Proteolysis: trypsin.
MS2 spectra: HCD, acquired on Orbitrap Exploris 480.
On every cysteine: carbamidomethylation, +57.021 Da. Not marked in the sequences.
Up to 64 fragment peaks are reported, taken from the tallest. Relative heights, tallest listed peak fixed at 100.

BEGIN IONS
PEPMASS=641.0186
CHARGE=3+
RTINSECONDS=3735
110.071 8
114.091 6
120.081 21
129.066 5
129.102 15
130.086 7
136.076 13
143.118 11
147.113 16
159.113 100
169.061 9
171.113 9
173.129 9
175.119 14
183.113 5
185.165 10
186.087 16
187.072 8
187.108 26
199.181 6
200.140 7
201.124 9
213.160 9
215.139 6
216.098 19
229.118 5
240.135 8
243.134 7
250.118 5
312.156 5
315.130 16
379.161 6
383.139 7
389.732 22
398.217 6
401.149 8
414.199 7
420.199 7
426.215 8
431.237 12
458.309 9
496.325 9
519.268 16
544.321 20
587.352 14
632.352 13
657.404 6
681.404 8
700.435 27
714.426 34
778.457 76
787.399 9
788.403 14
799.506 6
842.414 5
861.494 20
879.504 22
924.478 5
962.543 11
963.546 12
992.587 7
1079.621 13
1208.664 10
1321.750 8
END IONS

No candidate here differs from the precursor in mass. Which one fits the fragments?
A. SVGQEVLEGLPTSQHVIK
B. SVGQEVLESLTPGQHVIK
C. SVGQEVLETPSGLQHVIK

SVGQEVLESLTPGQHVIK, choice B. Count of matched b and y ions: 7 for A, 11 for B and 7 for C.

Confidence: 99%
Peak assignments: a2 = 159.113 | y7 = 778.457 | b2 = 187.108 | y7^2 = 389.732 | y8 = 879.504 | y8-H2O = 861.494 | PGQHV internal = 519.268 | y1 = 147.113 | GQE internal = 315.130 | GQ internal = 186.087 | y1-H2O = 129.102 | y10 = 1079.621 | PGQHVI internal = 632.352 | y11 = 1208.664 | VL-CO internal = 185.165 | SL internal = 201.124 | VL internal = 213.160 | y4 = 496.325 | SL-CO internal = 173.129 | y6 = 681.404 | imm(H) = 110.071 | y12 = 1321.750 | LE internal = 243.134 | PGQH internal = 420.199 | VGQE internal = 414.199 | y1-NH3 = 130.086 | y9 = 992.587 | LT internal = 215.139 | EV internal = 229.118 | SL-H2O internal = 183.113
Looks chimeric with: KMEFNDDNQVIEVLAR (3+), giving y1 = 175.119 | y4 = 458.309 | y5 = 587.352 | y6 = 700.435 | y7 = 799.506